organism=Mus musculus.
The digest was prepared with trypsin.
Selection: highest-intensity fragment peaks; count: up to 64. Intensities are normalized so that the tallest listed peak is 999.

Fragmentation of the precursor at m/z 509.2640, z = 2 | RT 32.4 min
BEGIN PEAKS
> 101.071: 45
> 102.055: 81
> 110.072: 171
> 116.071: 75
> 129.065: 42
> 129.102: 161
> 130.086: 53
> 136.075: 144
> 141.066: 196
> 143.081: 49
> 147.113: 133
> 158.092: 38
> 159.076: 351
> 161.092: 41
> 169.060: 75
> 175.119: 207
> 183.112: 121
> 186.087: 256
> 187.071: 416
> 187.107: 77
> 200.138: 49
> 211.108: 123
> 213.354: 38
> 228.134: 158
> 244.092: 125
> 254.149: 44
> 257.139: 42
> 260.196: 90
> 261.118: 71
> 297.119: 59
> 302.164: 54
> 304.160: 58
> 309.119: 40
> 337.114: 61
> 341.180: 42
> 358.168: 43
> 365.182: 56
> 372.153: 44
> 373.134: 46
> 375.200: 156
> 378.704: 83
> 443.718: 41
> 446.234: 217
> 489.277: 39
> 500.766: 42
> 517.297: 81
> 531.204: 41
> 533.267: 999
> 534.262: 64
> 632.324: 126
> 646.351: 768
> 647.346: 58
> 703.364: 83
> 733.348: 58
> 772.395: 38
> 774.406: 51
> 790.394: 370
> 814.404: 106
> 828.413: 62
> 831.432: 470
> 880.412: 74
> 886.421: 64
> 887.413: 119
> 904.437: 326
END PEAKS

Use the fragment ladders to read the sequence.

Precursor m/z 509.2640, charge 2+, neutral mass 1016.513 Da.

The y series is read from the C-terminus and starts from water plus a proton (19.018):
y1 147.113: +128.095 = K
y2 260.196: +113.083 = L/I
y4 517.297: +257.101 = a gap consistent with A + W, or C(+57.02) + P, or E + Q
y5 632.324: +115.027 = D
y6 703.364: +71.040 = A
y7 790.394: +87.030 = S
y8 904.437: +114.043 = N
Taking the last y ion from MH+ leaves 113.08 = L/I

Sequence with mass gaps: LNSAD(257.101 Da)LK. Any L could be I.

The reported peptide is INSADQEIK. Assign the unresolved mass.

QE weighs 257.101, for the gap of 257.101.
The whole peptide comes to 1016.514 Da, against 1016.513 measured.

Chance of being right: 99%
Peak annotations:
* 147.113 = y1
* 260.196 = y2
* 517.297 = y4
* 632.324 = y5
* 703.364 = y6
* 790.394 = y7
* 904.437 = y8
* 228.134 = b2
* 129.102 = y1-18
* 130.086 = y1-17
* 886.421 = y8-18
* 887.413 = y8-17
* 443.718 = y8-18^2
* 211.108 = b2-17
* 200.138 = a2
* 373.134 = int. DQE
* 101.071 = immonium Q
* 102.055 = immonium E